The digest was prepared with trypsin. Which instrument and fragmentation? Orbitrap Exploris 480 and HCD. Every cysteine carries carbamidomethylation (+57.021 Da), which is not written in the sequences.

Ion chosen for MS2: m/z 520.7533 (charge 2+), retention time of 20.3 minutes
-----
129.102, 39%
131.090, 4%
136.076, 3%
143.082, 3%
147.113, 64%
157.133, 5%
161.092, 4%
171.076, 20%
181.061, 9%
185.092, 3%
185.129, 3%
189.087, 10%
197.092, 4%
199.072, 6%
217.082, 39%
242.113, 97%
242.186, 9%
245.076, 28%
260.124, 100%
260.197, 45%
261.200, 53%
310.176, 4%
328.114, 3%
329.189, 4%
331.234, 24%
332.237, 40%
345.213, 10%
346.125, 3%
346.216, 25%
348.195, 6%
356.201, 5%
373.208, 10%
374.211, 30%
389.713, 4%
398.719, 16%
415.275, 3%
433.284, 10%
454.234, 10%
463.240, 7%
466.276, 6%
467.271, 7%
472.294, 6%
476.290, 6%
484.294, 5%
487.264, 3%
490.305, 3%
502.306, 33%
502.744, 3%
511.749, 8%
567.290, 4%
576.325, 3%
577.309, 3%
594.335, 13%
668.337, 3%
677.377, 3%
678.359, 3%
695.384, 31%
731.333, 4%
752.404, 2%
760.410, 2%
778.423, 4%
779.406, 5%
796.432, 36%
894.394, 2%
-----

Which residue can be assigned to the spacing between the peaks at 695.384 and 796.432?
A gap of 101.048 fits threonine (T), residue mass 101.048.

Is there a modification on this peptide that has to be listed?
Negative.

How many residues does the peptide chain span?
Residues: 8.

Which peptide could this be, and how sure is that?
DETTQRYK
Assignment confidence: 99%
Competing matches: none close

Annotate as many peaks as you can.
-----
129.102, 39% [y1-18]
131.090, 4% [?]
136.076, 3% [immonium Y]
143.082, 3% [?]
147.113, 64% [y1]
157.133, 5% [?]
161.092, 4% [?]
171.076, 20% [?]
181.061, 9% [?]
185.092, 3% [?]
185.129, 3% [?]
189.087, 10% [?]
197.092, 4% [?]
199.072, 6% [?]
217.082, 39% [a2]
242.113, 97% [?]
242.186, 9% [?]
245.076, 28% [b2]
260.124, 100% [?]
260.197, 45% [?]
261.200, 53% [?]
310.176, 4% [y2]
328.114, 3% [b3-18]
329.189, 4% [?]
331.234, 24% [?]
332.237, 40% [?]
345.213, 10% [?]
346.125, 3% [b3]
346.216, 25% [?]
348.195, 6% [y5^2]
356.201, 5% [?]
373.208, 10% [?]
374.211, 30% [?]
389.713, 4% [y6-18^2]
398.719, 16% [y6^2]
415.275, 3% [?]
433.284, 10% [?]
454.234, 10% [y7-18^2]
463.240, 7% [y7^2]
466.276, 6% [y3]
467.271, 7% [?]
472.294, 6% [?]
476.290, 6% [?]
484.294, 5% [?]
487.264, 3% [TTQR internal]
490.305, 3% [?]
502.306, 33% [?]
502.744, 3% [?]
511.749, 8% [prec-18^2]
567.290, 4% [?]
576.325, 3% [y4-18]
577.309, 3% [y4-17]
594.335, 13% [y4]
668.337, 3% [?]
677.377, 3% [y5-18]
678.359, 3% [y5-17]
695.384, 31% [y5]
731.333, 4% [b6]
752.404, 2% [?]
760.410, 2% [?]
778.423, 4% [y6-18]
779.406, 5% [y6-17]
796.432, 36% [y6]
894.394, 2% [b7]
-----

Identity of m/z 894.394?
The peak at m/z 894.394 is the ion b7, which here means the first 7 residues (DETTQRY), charge 1+.

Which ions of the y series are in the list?
y1, y2, y3, y4, y5, y6 and y7.

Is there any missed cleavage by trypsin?
1 in total, after R6.